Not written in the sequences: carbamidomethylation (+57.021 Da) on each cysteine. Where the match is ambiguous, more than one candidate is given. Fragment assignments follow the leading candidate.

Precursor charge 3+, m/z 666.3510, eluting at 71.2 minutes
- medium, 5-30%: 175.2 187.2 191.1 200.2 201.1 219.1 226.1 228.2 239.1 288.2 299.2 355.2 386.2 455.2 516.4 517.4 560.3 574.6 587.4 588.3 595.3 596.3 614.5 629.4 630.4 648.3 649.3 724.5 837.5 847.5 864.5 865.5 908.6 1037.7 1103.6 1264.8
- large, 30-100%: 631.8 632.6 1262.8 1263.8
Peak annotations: 175.2 = y1, 191.1 = a2, 219.1 = b2, 288.2 = y2, 587.4 = y4, 631.8 = y10^2, 724.5 = y5, 837.5 = y6, 908.6 = y7, 1037.7 = y8, 1262.8 = y10, 1263.8 = y10+i
Top hit: MSSGSATIPQEALHWLLR
How sure: 0.99
Other possibilities: none found
Precursor mass error: +5.6 ppm
Backbone bonds with an ion: 9 of 17
Protein: Uncharacterized protein (Tb11.02.3180, Q385L8)
Location: 147-164
Neutral mass: 1996.031 Da
Order not fixed by the main ion series: M1-S2, S3-I8, P9-Q10, W15-L16

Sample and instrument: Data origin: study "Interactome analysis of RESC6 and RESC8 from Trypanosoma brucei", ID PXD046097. This sample is of Trypanosoma brucei origin. The sample: strain: procyclic form 29-13; material: mitochondrial extract; extract: streptavidin pulldown of biotinylated proteins; genotype: RESC6-TurboID, RESC14 RNAi. The protease here was trypsin. The instrument was Orbitrap Fusion Lumos, and the fragmentation method was HCD. Low-resolution MS/MS; allow 0.5 m/z on fragment masses.